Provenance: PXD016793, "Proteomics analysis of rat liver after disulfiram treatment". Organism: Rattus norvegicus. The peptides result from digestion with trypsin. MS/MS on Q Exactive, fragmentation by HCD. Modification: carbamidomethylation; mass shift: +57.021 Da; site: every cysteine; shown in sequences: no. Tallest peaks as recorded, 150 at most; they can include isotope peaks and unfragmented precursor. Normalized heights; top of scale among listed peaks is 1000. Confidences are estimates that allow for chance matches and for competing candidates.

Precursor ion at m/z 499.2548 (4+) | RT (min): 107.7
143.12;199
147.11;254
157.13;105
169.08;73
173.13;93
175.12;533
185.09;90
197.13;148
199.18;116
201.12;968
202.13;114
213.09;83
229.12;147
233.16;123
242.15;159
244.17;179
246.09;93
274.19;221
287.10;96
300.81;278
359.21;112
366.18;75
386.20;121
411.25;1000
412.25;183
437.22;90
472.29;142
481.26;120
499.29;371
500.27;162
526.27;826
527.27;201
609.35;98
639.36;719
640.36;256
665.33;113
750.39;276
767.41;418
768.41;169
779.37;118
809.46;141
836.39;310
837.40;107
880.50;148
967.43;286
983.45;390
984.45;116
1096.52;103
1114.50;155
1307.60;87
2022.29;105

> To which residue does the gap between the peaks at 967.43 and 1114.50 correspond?
The spacing of 147.07 matches phenylalanine (F), whose residue mass is 147.07.

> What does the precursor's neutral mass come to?
1992.990 Da, obtained as 4 × (m/z − 1.00728).

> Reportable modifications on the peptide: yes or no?
Yes; deamidation on N14.

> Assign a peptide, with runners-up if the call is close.
MGLEHIDNGFLQLN[Deamidated]HVR - very strong

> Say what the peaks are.
175.12 y1, 201.12 internal ID-CO, 202.13 internal ID-CO M+1, 229.12 internal ID, 242.15 internal LQ, 274.19 y2, 287.10 internal DNG, 366.18 internal HID, 411.25 y3, 412.25 y3 M+1, 526.27 y4, 639.36 y5, 640.36 y5 M+1, 665.33 parent+++, 750.39 y6-NH3, 767.41 y6, 768.41 y6 M+1, 880.50 y7, 967.43 b9, 1114.50 b10

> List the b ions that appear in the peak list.
b9 and b10.

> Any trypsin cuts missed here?
Zero.

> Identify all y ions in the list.
y1, y2, y3, y4, y5, y6 and y7.

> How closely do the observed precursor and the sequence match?
The deviation from the calculated m/z of 499.2533 is +3.1 ppm.